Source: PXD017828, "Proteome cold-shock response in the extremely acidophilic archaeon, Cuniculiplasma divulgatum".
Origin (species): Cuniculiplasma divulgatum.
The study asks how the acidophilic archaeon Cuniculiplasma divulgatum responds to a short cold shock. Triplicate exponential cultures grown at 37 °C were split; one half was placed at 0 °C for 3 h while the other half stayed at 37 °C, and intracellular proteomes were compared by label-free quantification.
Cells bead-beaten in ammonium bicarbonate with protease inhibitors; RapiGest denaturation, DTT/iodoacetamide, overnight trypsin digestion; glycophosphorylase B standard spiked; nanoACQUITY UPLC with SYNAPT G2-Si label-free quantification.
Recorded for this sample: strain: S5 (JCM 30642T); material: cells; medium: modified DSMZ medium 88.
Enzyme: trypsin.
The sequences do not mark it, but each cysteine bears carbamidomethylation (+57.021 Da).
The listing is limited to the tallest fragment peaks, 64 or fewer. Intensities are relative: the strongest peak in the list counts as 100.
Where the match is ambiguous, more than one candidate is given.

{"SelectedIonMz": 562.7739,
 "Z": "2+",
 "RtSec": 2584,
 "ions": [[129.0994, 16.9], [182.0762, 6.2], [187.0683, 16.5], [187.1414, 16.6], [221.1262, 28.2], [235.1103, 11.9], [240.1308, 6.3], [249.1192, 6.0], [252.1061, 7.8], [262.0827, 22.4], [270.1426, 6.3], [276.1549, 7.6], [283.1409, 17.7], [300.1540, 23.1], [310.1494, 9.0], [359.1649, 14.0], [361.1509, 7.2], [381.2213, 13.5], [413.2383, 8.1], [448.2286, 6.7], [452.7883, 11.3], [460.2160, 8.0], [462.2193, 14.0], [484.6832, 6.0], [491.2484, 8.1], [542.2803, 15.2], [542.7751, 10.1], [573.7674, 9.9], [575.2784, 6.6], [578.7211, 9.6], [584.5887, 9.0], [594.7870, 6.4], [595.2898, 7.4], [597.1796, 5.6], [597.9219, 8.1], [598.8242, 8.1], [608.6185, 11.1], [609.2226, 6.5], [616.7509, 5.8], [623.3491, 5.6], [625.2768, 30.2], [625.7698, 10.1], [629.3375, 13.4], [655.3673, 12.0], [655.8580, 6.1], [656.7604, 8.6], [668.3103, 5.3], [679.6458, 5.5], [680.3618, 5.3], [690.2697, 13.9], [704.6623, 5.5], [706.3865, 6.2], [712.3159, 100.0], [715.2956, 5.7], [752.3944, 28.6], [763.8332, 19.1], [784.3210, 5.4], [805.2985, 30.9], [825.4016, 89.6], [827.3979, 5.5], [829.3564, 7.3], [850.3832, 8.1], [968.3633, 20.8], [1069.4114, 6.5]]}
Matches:
1) GEIISYGEEK (prob. 99%)
Formula: C49H77N11O19
Mass error: -5.8 ppm
Explained intensity: 33%
Bond coverage: 6 of 9
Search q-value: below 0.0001
Precursor neutral mass: 1123.533 Da
Residues the ladder does not order: G1-E2, G7-E8, E9-K10
Assigned peaks:
187.0683 b2
276.1549 y2
300.1540 b3
413.2383 b4
462.2193 y4
625.2768 y5
712.3159 y6
825.4016 y7